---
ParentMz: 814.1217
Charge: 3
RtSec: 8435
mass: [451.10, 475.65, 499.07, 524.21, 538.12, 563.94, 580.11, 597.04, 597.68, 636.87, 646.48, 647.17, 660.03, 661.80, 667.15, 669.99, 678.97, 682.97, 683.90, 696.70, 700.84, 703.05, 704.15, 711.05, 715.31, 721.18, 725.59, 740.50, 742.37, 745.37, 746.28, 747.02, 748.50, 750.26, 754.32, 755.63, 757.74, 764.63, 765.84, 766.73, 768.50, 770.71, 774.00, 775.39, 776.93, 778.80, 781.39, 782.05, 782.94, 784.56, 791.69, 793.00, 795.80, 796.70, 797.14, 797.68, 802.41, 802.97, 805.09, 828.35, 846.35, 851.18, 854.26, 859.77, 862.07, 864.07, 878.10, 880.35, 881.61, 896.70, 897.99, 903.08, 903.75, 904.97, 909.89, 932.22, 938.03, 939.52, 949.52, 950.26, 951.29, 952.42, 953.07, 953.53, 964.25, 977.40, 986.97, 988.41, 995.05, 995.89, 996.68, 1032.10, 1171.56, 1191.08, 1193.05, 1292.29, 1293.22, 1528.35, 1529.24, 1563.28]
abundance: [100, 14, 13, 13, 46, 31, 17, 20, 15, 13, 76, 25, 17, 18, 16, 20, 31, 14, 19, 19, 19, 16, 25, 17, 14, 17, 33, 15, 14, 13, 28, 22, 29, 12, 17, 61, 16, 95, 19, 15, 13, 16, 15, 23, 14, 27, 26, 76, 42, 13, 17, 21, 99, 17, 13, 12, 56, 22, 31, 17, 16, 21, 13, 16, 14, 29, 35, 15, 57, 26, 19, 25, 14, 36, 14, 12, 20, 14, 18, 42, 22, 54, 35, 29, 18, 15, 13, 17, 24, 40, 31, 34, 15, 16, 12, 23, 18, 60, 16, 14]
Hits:
1) [TMTpro]-ALTIAGSDSSGGAGIQADLK[TMTpro] - 90%
Modifications: a TMTpro tag on the N-terminus and a TMTpro tag on K20
Formula: C92[13C]14H180N24[15N]4O36
Matched intensity: 20%
Bonds covered: 10 of 19
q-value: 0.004
Peaks accounted for:
451.10  y1
782.05  b15²⁺
881.61  b17²⁺
995.89  b19²⁺
878.10  y5
725.59  b14²⁺
563.94  y2
805.09  y14²⁺
678.97  y3
704.15  y12²⁺
696.70  b13²⁺
703.05  b4
750.26  y4

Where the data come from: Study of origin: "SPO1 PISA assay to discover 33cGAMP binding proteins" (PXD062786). This one is from Bacillus phage SPO1. Proteolytic enzyme: trypsin. Instrument used: Orbitrap Eclipse. Fragmentation used: CID. Fragments were measured at unit resolution, so match them within 0.5 m/z.